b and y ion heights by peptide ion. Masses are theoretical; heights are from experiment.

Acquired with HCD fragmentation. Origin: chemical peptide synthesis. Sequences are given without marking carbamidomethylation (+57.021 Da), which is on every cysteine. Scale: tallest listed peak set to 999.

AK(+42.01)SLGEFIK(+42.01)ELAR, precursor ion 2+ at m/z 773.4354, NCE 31
• 175.119: 70 <y1>
• 242.150: 400 <b2>
• 246.156: 30 <y2>
• 329.182: 290 <b3>
• 359.240: 50 <y3>
• 488.283: 70 <y4>
• 628.330: 20 <b6>
• 658.388: 150 <y5>
• 737.917: 30 <y12^2>
• 771.472: 150 <y6>
• 918.541: 320 <y7>
• 1047.583: 180 <y8>
• 1104.605: 999 <y9>
• 1217.689: 260 <y10>
• 1304.721: 709 <y11>

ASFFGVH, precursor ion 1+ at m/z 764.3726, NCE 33
• 156.077: 999 <y1>
• 159.076: 10 <b2>
• 255.145: 170 <y2>
• 306.145: 50 <b3>
• 312.167: 260 <y3>
• 453.213: 20 <b4>
• 459.235: 170 <y4>
• 510.235: 100 <b5>
• 606.303: 50 <y5>
• 609.303: 20 <b6>
• 693.336: 20 <y6>

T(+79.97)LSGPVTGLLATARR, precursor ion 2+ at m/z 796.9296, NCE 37
• 175.119: 420 <y1>
• 479.793: 140 <y9^2>
• 574.342: 60 <y5>
• 577.854: 320 <y11^2>
• 606.365: 440 <y12^2>
• 649.881: 509 <y13^2>
• 687.426: 70 <y6>
• 706.423: 999 <y14^2>
• 857.532: 230 <y8>
• 958.579: 210 <y9>
• 1154.700: 80 <y11>
• 1211.722: 120 <y12>
• 1298.754: 90 <y13>

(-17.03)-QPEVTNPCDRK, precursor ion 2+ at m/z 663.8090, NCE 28
• 147.113: 40 <y1>
• 209.092: 110 <b2>
• 303.214: 260 <y2>
• 338.135: 470 <b3>
• 395.187: 30 <y6^2>
• 418.241: 50 <y3>
• 437.203: 300 <b4>
• 445.711: 160 <y7^2>
• 495.245: 170 <y8^2>
• 538.251: 290 <b5>
• 559.767: 150 <y9^2>
• 578.271: 50 <y4>
• 652.294: 50 <b6>
• 675.324: 999 <y5>
• 789.367: 440 <y6>
• 890.415: 559 <y7>
• 989.483: 30 <y8>
• 1118.526: 40 <y9>
• 1180.505: 30 <b10>

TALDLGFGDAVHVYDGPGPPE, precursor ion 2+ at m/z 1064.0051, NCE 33
• 148.060: 20 <y1>
• 173.092: 310 <b2>
• 245.113: 500 <y2>
• 286.176: 80 <b3>
• 342.166: 999 <y3>
• 399.187: 80 <y4>
• 401.203: 290 <b4>
• 496.240: 170 <y5>
• 514.287: 40 <b5>
• 553.262: 140 <y6>
• 571.309: 30 <b6>
• 599.299: 10 <b12^2>
• 668.289: 20 <y7>
• 718.377: 20 <b7>
• 807.365: 10 <y16^2>
• 831.352: 60 <y8>
• 890.425: 20 <b9>
• 930.420: 20 <y9>
• 961.463: 20 <b10>
• 1060.531: 30 <b11>
• 1067.479: 80 <y10>
• 1166.548: 20 <y11>
• 1197.590: 80 <b12>
• 1237.585: 20 <y12>
• 1296.658: 60 <b13>
• 1409.633: 70 <y14>
• 1459.722: 30 <b14>
• 1556.702: 40 <y15>
• 1574.749: 50 <b15>
• 1613.723: 100 <y16>
• 1631.770: 40 <b16>
• 1726.807: 20 <y17>
• 1785.844: 40 <b18>
• 1841.834: 10 <y18>

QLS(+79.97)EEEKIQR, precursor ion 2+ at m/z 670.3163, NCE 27
• 175.119: 769 <y1>
• 242.150: 410 <b2>
• 303.178: 799 <y2>
• 416.262: 999 <y3>
• 466.246: 260 <y7^2>
• 544.357: 909 <y4>
• 673.399: 869 <y5>
• 802.442: 959 <y6>
• 931.484: 709 <y7>
• 1098.483: 529 <y8>

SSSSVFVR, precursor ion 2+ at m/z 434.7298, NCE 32
• 175.071: 320 <b2>
• 175.119: 400 <y1>
• 260.666: 20 <y4^2>
• 274.187: 130 <y2>
• 421.256: 669 <y3>
• 520.324: 400 <y4>
• 607.356: 579 <y5>
• 694.388: 999 <y6>
• 781.420: 120 <y7>

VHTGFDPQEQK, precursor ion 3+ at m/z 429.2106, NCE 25
• 147.113: 80 <y1>
• 237.135: 290 <b2>
• 275.171: 60 <y2>
• 315.166: 999 <y5^2>
• 329.153: 130 <b6^2>
• 338.182: 80 <b3>
• 372.680: 20 <y6^2>
• 395.204: 110 <b4>
• 404.214: 110 <y3>
• 532.273: 180 <y4>
• 542.272: 360 <b5>
• 629.325: 599 <y5>
• 657.299: 519 <b6>
• 744.352: 20 <y6>
• 754.352: 20 <b7>

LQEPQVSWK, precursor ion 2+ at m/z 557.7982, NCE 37
• 147.113: 210 <y1>
• 242.150: 999 <b2>
• 333.192: 320 <y2>
• 371.193: 140 <b3>
• 372.706: 230 <y6^2>
• 420.224: 729 <y3>
• 437.227: 20 <y7^2>
• 519.293: 380 <y4>
• 647.351: 100 <y5>
• 744.404: 929 <y6>
• 873.446: 240 <y7>
• 1001.505: 20 <y8>

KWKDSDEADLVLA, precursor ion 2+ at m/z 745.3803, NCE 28
• 203.139: 440 <y2>
• 302.207: 40 <y3>
• 315.182: 70 <b2>
• 443.277: 30 <b3>
• 445.206: 20 <b7^2>
• 480.725: 40 <b8^2>
• 538.238: 559 <b9^2>
• 558.303: 30 <b4>
• 594.780: 999 <b10^2>
• 644.314: 649 <b11^2>
• 645.336: 20 <b5>
• 700.856: 210 <b12^2>
• 760.362: 70 <b6>
• 889.405: 60 <b7>
• 960.442: 70 <b8>
• 1075.469: 180 <b9>
• 1188.553: 240 <b10>
• 1287.622: 270 <b11>

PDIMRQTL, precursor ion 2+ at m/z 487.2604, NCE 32
• 132.102: 200 <y1>
• 213.087: 529 <b2>
• 233.150: 140 <y2>
• 307.160: 20 <b5^2>
• 326.171: 110 <b3>
• 361.208: 10 <y3>
• 371.189: 50 <b6^2>
• 381.221: 20 <y6^2>
• 421.713: 60 <b7^2>
• 517.309: 120 <y4>
• 613.313: 50 <b5>
• 648.350: 460 <y5>
• 761.434: 639 <y6>
• 842.419: 50 <b7>
• 876.461: 999 <y7>

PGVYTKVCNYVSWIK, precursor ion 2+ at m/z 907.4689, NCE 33
• 147.113: 979 <y1>
• 155.081: 829 <b2>
• 254.150: 999 <b3>
• 260.197: 420 <y2>
• 417.213: 400 <b4>
• 446.276: 160 <y3>
• 533.308: 460 <y4>
• 632.377: 130 <y5>
• 646.356: 270 <b6>
• 745.424: 230 <b7>
• 780.898: 120 <y12^2>
• 795.440: 120 <y6>
• 909.483: 120 <y7>
• 1069.514: 430 <y8>
• 1168.582: 589 <y9>
• 1182.561: 160 <b10>
• 1281.630: 120 <b11>
• 1296.677: 370 <y10>
• 1368.662: 120 <b12>
• 1397.725: 350 <y11>
• 1554.741: 110 <b13>
• 1560.788: 190 <y12>

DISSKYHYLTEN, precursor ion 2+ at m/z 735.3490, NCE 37
• 133.061: 999 <y1>
• 229.118: 979 <b2>
• 262.103: 200 <y2>
• 316.150: 210 <b3>
• 363.151: 210 <y3>
• 403.182: 30 <b4>
• 416.203: 529 <b7^2>
• 476.235: 50 <y4>
• 497.735: 200 <b8^2>
• 531.277: 100 <b5>
• 554.277: 40 <b9^2>
• 621.293: 70 <y10^2>
• 639.298: 30 <y5>
• 694.341: 310 <b6>
• 776.357: 170 <y6>
• 831.400: 699 <b7>
• 939.421: 60 <y7>
• 994.463: 150 <b8>
• 1067.516: 40 <y8>
• 1107.547: 80 <b9>
• 1154.548: 40 <y9>
• 1241.580: 90 <y10>

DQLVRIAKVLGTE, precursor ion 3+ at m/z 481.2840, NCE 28
• 148.060: 250 <y1>
• 244.093: 330 <b2>
• 249.108: 70 <y2>
• 306.130: 20 <y3>
• 306.677: 20 <b5^2>
• 357.177: 50 <b3>
• 419.214: 20 <y4>
• 493.803: 90 <y9^2>
• 543.338: 310 <y10^2>
• 568.861: 10 <b10^2>
• 599.880: 999 <y11^2>
• 612.346: 30 <b5>
• 646.377: 50 <y6>
• 663.909: 20 <y12^2>
• 717.414: 20 <y7>
• 796.468: 40 <b7>
• 830.498: 10 <y8>